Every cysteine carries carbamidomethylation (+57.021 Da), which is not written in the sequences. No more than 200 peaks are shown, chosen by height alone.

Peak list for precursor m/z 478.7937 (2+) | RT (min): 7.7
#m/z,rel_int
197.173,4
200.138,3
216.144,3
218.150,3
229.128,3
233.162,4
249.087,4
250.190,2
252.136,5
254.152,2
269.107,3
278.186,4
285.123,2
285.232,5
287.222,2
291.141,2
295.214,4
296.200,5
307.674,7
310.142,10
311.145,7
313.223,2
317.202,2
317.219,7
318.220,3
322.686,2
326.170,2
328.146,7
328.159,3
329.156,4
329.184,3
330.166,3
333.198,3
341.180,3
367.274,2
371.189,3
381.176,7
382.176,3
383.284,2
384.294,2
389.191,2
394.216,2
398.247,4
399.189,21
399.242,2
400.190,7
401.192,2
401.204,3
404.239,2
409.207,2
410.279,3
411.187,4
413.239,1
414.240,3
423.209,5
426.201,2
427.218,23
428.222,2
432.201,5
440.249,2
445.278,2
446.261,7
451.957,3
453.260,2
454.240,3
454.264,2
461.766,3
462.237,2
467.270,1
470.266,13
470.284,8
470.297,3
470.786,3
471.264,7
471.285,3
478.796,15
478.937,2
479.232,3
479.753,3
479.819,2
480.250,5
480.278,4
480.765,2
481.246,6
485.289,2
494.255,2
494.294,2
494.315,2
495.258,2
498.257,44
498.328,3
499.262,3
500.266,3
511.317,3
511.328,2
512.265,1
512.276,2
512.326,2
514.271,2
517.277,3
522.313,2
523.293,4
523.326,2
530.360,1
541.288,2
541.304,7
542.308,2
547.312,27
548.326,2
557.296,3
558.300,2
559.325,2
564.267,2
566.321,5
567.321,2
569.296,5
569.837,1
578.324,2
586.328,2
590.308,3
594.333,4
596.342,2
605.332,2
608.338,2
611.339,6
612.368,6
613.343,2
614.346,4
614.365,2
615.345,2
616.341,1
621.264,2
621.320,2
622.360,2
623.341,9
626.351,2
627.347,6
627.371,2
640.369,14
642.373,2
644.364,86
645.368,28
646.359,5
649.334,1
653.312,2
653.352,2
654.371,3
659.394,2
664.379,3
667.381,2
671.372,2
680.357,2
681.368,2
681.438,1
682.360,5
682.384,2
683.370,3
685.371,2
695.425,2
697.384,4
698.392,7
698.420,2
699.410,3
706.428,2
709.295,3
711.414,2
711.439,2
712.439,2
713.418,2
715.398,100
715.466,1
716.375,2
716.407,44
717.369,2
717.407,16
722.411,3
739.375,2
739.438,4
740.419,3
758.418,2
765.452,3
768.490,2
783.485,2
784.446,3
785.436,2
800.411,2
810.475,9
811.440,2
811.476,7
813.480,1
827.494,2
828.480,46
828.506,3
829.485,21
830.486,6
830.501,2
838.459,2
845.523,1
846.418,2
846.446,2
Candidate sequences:
1) KIAPTEVAK [secure]
Mods: none
Formula: C43H77N11O13
Precursor mass error: +2.7 ppm
Bonds covered: 8 of 8
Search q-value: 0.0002
Order not fixed by the main ion series: none
Matched peaks: 715.398 y(7) | 644.364 y(6) | 828.480 y(8) | 498.257 int(PTEVA) | 716.407 y(7) isotope | 645.368 y(6) isotope | 547.312 y(5) | 427.218 int(PTEV) | 399.189 int(APTE) | 829.485 y(8) isotope | 717.407 y(7) 2nd isotope | 478.796 prec 2+ | 640.369 b(6) | 810.475 b(8) | 623.341 b(6)-NH3 | 470.284 prec-NH3 2+ | 400.190 int(APTE) isotope | 317.219 y(3) | 446.261 y(4) | 811.476 b(8) isotope | 830.486 y(8) 2nd isotope | 627.347 y(6)-NH3 | 285.232 a(3) | 296.200 b(3)-NH3 | 739.438 b(7) | 295.214 b(3)-H2O | 697.384 y(7)-H2O | 722.411 b(7)-NH3 | 218.150 y(2) | 511.317 b(5) | 330.166 int(TEV) | 401.204 int(TEVA) | 470.786 prec-NH3 2+ isotope | 410.279 b(4) | 499.262 int(PTEVA) isotope | 318.220 y(3) isotope | 200.138 y(2)-H2O | 471.285 prec-NH3 2+ 2nd isotope | 428.222 int(PTEV) isotope | 711.439 a(7) | 322.686 y(6) 2+ | 626.351 y(6)-H2O | 313.223 b(3) | 401.192 int(APTE) 2nd isotope | 494.294 b(5)-NH3 | 712.439 a(7) isotope | 622.360 b(6)-H2O

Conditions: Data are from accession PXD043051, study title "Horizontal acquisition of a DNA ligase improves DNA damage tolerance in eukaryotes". Sample organism: Adineta vaga. Digestion: trypsin. Data were collected on timsTOF Pro.